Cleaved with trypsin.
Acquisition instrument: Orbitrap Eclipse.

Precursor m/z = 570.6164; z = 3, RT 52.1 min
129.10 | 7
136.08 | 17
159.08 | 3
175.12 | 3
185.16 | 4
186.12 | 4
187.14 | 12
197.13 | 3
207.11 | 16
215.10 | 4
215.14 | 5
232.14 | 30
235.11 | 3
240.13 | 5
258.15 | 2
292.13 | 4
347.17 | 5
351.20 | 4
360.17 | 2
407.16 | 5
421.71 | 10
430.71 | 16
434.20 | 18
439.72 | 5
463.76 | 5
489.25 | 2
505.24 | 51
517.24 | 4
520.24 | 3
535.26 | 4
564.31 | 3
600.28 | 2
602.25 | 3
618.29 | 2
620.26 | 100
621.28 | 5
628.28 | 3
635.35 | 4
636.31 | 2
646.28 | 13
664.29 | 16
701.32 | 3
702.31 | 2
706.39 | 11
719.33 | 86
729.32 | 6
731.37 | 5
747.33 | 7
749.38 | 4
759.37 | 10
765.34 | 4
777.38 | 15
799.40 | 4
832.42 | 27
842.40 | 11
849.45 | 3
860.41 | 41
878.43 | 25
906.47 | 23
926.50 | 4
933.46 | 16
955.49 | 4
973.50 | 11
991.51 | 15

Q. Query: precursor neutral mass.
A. Applying (m/z − 1.00728) × 3 yields 1708.827 Da.

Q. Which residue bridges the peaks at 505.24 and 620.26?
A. The distance between the peaks is 115.02, which fits the residue mass of aspartate (D), 115.03.

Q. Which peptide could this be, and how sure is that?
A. EKGGYEITIVDASDGR
Assignment confidence: almost certain, 99%

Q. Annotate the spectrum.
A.
- Imm-Y, 136.08
- int AS, 159.08
- y(1), 175.12
- int KG, 186.12
- int IT-CO, 187.14
- int IT-H2O, 197.13
- int VD, 215.10
- int IT, 215.14
- y(2), 232.14
- b(2)-H2O, 240.13
- b(2), 258.15
- y(3), 347.17
- y(7)^2, 360.17
- int GGYE, 407.16
- b(8)-H2O^2, 430.71
- y(4), 434.20
- b(8)^2, 439.72
- y(5), 505.24
- b(5)-H2O, 517.24
- b(5), 535.26
- y(6)-H2O, 602.25
- y(6), 620.26
- b(6)-H2O, 646.28
- b(6), 664.29
- y(7)-H2O, 701.32
- y(7)-NH3, 702.31
- y(7), 719.33
- a(7), 749.38
- b(7)-H2O, 759.37
- b(7), 777.38
- y(8), 832.42
- b(8)-H2O, 860.41
- b(8), 878.43
- y(9), 933.46
- b(9)-H2O, 973.50
- b(9), 991.51

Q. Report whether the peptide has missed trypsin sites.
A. Number missed: 1, directly after K2.

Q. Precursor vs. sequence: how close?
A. m/z calculated: 570.6162. Resulting error: +0.3 ppm.